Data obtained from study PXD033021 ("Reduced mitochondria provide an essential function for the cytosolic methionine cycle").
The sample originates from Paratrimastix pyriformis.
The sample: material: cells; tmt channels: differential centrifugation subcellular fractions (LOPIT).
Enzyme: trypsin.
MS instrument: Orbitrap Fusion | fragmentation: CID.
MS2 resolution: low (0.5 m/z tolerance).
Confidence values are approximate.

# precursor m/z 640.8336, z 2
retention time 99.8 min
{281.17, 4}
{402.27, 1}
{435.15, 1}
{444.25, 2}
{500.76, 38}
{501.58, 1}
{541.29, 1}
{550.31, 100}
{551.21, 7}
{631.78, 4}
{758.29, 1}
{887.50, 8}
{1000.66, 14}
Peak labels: y2 (281.17); b2 (402.27); b7 (887.50); b8 (1000.66); precursor-H2O^2+ (631.78)
Best match: [TMT6plex]-ATPDGSEIVY
ID confidence: probable, 90%
Close rivals: none found
Monoisotopic mass: 1279.6499 Da; Error: +2.2 ppm; Protein's organism: Paratrimastix pyriformis; Termini: one end was not made by the enzyme; Order taken from the database: A1-T2, P3-E7, V9-Y10